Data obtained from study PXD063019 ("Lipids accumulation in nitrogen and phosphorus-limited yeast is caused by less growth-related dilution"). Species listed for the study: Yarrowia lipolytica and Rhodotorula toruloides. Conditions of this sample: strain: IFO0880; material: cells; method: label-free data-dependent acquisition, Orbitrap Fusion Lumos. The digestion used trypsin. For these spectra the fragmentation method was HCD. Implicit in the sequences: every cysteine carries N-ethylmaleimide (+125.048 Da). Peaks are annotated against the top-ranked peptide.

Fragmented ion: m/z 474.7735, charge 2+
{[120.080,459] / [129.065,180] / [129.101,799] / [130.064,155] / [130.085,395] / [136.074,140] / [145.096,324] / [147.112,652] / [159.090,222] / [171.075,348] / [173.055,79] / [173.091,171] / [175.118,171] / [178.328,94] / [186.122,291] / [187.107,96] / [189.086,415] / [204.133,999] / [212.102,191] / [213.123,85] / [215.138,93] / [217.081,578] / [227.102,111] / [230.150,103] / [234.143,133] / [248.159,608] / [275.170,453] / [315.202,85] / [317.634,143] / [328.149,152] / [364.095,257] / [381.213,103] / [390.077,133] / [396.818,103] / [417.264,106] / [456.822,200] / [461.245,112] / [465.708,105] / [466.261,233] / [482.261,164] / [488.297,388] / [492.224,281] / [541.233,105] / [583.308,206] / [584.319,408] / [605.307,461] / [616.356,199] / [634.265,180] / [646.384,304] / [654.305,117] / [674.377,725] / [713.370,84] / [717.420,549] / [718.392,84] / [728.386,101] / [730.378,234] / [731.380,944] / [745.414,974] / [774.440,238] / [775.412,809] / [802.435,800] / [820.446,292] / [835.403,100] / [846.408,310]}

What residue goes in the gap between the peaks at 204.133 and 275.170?
The spacing comes out at 71.037. That corresponds to alanine (A), residue mass 71.037.

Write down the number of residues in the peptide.
Residues: 8.

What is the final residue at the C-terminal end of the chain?
Lysine, written K.

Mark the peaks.
147.11  y_1 +K
204.13  y_2 +G
275.17  y_3 +A
461.25  y_4 +W
417.26  b_3 +RFI
488.30  b_4 +A
674.38  b_5 +W
745.41  b_6 +A
802.44  b_7 +G
129.10  y_1-H2O
130.09  y_1-NH3
186.12  y_2-H2O
187.11  y_2-NH3
775.41  y_7-NH3
728.39  b_6-NH3
646.38  a_5
717.42  a_6
774.44  a_7
466.26  parent-NH3++
120.08  imm(F)
159.09  imm(W)

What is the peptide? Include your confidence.
1. RFIAWAGK	confident, 99%
Likely also present: TDFTTFSK [z=2] - b_2 217.08, y_2 234.14, y_3 381.21, y_4 482.26, y_5 583.31, y_6 730.38